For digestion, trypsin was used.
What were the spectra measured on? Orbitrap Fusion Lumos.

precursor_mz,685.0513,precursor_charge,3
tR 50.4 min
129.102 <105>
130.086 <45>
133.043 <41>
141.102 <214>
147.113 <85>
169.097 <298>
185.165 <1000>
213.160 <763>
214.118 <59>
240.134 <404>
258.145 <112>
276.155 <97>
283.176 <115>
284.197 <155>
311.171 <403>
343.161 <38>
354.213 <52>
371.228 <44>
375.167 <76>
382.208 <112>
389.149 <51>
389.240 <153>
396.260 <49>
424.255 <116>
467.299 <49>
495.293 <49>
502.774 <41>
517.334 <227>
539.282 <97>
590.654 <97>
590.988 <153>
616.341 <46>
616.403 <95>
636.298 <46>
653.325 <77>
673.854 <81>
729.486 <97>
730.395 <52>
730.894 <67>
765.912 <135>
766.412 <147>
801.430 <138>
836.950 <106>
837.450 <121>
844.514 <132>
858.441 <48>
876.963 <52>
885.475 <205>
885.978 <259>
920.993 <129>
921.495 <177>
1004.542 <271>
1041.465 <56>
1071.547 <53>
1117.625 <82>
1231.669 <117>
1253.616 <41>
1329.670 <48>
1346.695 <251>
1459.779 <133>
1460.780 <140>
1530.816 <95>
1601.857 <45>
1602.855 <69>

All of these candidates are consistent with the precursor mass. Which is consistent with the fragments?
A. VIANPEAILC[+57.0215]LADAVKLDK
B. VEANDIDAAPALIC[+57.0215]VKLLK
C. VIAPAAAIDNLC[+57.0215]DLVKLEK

The answer is C. Counting the matched b and y ions gives 6 for A, 1 for B and 25 for C.

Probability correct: 0.99
Ions assigned: 129.102 is y1-H2O; 130.086 is y1-NH3; 133.043 is C(cam) immonium; 141.102 is internal-AP-CO; 147.113 is y1; 169.097 is internal-AP; 185.165 is a2; 213.160 is b2; 214.118 is internal-AAA; 240.134 is internal-APA; 258.145 is y2-H2O; 276.155 is y2; 284.197 is b3; 311.171 is internal-APAA; 343.161 is internal-IDN; 371.228 is y3-H2O; 389.149 is internal-LC[+57.0215]D; 389.240 is y3; 424.255 is internal-PAAAI; 502.774 is y8++; 517.334 is y4; 539.282 is internal-PAAAID; 590.654 is y16+++; 590.988 is y16+++ isotope; 616.341 is y10++; 616.403 is y5; 673.854 is y11++; 729.486 is y6; 730.395 is y12++; 730.894 is y12++ isotope; 765.912 is y13++; 766.412 is y13++ isotope; 801.430 is y14++; 836.950 is y15++; 837.450 is y15++ isotope; 844.514 is y7; 876.963 is y16-NH3++; 885.475 is y16++; 885.978 is y16++ isotope; 920.993 is y17++; 921.495 is y17++ isotope; 1004.542 is y8; 1117.625 is y9; 1231.669 is y10; 1329.670 is y11-NH3; 1346.695 is y11; 1459.779 is y12; 1460.780 is y12 isotope; 1530.816 is y13; 1601.857 is y14; 1602.855 is y14 isotope